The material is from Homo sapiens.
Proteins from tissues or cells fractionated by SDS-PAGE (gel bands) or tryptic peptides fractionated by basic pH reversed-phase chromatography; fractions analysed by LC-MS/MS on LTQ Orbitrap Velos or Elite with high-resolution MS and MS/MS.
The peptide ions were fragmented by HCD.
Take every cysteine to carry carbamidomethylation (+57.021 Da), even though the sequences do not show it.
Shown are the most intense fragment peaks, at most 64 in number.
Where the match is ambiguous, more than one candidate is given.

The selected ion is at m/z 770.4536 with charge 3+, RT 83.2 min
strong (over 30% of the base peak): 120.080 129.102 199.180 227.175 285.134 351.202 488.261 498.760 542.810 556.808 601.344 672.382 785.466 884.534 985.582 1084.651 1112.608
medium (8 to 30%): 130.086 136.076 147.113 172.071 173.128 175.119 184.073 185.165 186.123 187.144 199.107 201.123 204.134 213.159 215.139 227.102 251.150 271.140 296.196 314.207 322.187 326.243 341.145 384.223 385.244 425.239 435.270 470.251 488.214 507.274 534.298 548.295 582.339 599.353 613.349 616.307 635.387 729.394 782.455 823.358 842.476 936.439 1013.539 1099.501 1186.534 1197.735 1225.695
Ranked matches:
#1 PENFKLLGNVLVTVLAIHFGK (confidence 99%)
Monoisotopic mass: 2308.3307 Da | Matched intensity: 80% | Order not shown by the fragments: P1-E2, G8-N9
Matched peaks:
Imm-F: 120.080
y1-H2O: 129.102
y1-NH3: 130.086
y1: 147.113
internal-GN: 172.071
internal-VT-CO: 173.128
internal-VL-CO: 185.165
y2-H2O: 186.123
a2: 199.107
internal-LL-CO: 199.180
internal-VT: 201.123
y2: 204.134
internal-VL: 213.159
b2: 227.102
internal-LL: 227.175
internal-IH: 251.150
internal-GNV: 271.140
internal-HF: 285.134
internal-LVT-H2O: 296.196
internal-LVT: 314.207
internal-AIH: 322.187
b3: 341.145
y3: 351.202
internal-LGNV: 384.223
internal-TVLA: 385.244
internal-LAIH: 435.270
y4-H2O: 470.251
b4: 488.214
y4: 488.261
b9-NH3^2+: 498.760
b9^2+: 507.274
b10-NH3^2+: 548.295
b10^2+: 556.808
y5: 601.344
b11^2+: 613.349
b5: 616.307
y6: 672.382
b6: 729.394
y7: 785.466
b7: 842.476
y8: 884.534
y9: 985.582
b9: 1013.539
y10: 1084.651
b10: 1112.608
y11: 1197.735
b11: 1225.695